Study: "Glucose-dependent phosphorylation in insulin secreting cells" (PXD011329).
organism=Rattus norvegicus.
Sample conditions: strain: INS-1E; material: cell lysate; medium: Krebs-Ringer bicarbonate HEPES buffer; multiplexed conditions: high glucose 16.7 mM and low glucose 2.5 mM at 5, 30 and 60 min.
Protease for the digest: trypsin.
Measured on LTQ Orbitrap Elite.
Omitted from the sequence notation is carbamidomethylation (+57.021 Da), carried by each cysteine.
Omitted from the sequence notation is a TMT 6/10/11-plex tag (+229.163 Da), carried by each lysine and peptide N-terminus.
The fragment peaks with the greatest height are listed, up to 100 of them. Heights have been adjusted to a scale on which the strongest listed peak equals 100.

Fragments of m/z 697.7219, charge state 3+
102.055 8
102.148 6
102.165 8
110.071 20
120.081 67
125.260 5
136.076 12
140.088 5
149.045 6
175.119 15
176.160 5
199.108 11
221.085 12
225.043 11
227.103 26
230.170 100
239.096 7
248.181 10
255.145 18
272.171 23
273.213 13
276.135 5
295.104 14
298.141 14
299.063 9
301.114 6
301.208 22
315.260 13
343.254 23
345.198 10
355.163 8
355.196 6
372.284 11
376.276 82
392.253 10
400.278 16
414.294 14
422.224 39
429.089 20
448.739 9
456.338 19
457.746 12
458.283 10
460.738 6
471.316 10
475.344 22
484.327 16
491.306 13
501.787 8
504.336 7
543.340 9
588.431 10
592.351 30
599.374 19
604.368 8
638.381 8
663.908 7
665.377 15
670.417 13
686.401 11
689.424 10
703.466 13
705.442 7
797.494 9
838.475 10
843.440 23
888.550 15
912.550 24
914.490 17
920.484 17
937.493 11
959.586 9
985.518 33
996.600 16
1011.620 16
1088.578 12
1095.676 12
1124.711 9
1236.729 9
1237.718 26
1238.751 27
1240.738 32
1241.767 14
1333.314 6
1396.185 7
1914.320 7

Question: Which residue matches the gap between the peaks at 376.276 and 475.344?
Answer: The spacing of 99.068 matches valine (V), whose residue mass is 99.068.

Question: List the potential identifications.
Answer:
#1 IAEENGAAFAGGADLVK (0.99)

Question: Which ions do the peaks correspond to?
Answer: imm(E) 102.055 | imm(F) 120.081 | intact tag 230.170 | internal FAG 276.135 | internal ENG 301.114 | a1 315.260 | b1 343.254 | y1 376.276 | b2 414.294 | y2 475.344 | b3 543.340 | y3 588.431 | y4 703.466 | b6 843.440 | y7 888.550 | b7 914.490 | y8 959.586 | b8 985.518

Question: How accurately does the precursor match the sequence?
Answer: The mass error is +1.2 ppm, as the calculated m/z is 697.7211.